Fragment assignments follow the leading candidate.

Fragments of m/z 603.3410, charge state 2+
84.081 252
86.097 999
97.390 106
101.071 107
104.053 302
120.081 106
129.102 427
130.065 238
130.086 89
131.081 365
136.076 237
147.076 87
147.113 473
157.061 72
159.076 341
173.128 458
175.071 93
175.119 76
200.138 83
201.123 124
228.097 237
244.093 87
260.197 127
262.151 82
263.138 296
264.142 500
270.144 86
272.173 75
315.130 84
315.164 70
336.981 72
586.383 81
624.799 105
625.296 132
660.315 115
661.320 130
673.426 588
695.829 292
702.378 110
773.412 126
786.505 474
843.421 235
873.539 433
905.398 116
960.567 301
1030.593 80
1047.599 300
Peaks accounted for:
y1+ 147.113
y2+ 260.197
y5+ 586.383
y6+ 673.426
y7+ 786.505
y8+ 873.539
y9+ 960.567
y10+ 1047.599
b2+ 159.076
y1-H2O+ 129.102
y1-NH3+ 130.086
b3-H2O+ 228.097
b4-H2O+ 315.130
a2+ 131.081
int SS-CO 147.076
int SS-H2O 157.061
int SL-CO 173.128
int SS 175.071
int SL 201.123
int SLN 315.164
K-NH3 immonium 84.081
L/I immonium 86.097
Proposed sequence: ASSSSLSLNVLK [0.99]
Formula: C51H92N14O19
Calculated mass: 1204.6663 Da
Protein match: Serine/threonine-protein kinase Haspin homolog ALK1 (ALK1, P43633)
Taxon: Saccharomyces cerevisiae

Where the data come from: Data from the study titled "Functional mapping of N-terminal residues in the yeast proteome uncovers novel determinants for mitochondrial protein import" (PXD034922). The biological source of the sample is Saccharomyces cerevisiae. Conditions of this sample: strain: BY4741; material: cells; genotype: NAT3-protein A tagged; treatment: bait Nat3p (NatB); extract: IgG affinity purification of translating ribosomes (sel-TRAP). Digestion protease: trypsin. Fragment spectra were generated by HCD and measured on Q Exactive.